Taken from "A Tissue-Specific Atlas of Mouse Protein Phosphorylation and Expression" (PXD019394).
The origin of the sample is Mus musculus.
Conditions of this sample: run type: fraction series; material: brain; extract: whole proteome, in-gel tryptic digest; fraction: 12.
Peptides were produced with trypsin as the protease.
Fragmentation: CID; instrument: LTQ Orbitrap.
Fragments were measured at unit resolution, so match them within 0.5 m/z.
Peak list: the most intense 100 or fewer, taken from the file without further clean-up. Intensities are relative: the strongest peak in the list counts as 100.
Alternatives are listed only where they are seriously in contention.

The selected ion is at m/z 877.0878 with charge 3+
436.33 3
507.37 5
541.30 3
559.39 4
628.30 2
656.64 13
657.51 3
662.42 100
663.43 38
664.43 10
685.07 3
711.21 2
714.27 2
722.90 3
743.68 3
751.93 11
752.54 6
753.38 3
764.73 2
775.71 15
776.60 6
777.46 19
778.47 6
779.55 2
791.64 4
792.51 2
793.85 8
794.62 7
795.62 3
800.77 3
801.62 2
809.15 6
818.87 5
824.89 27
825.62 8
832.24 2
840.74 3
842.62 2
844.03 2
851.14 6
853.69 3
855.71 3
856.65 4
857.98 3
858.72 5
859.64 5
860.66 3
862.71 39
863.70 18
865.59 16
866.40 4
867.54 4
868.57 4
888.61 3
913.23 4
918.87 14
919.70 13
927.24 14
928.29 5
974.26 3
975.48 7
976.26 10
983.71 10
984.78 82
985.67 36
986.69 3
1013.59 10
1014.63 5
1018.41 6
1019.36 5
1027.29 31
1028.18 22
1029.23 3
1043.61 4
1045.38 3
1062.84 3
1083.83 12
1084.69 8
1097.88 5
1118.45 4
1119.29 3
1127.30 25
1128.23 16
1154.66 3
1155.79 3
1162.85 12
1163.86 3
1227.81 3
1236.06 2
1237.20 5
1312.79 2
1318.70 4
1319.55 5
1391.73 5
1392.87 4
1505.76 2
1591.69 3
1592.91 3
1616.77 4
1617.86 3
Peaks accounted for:
y_3 436.33
b_6-H2O 559.39
y_5 662.42
y_5 M+1 663.43
y_18+++ 751.93
y_19+++ 775.71
y_6 777.46
y_6 M+1 778.47
b_14++ 809.15
y_20+++ 824.89
y_13++ 862.71
y_14++ or b_16-NH3++ 918.87
b_16++ 927.24
y_15++ 983.71
b_17++ 984.78
y_8 1013.59
y_8 M+1 1014.63
y_16++ 1027.29
b_10 1043.61
y_17++ 1083.83
y_18++ 1127.30
y_19++ 1162.85
b_12 1318.70
b_14 1616.77
b_14 M+1 1617.86
Best candidate: GTFASLSELHC(cam)DK(cam)LHVDPENFR
Assignment confidence: 55%
Also possible: GTFASLSELHC(cam)D(cam)KLHVDPENFR (prob. 20%); GTFASLSELH(cam)C(cam)DKLHVDPENFR (prob. 10%)
The fragments leave the site open.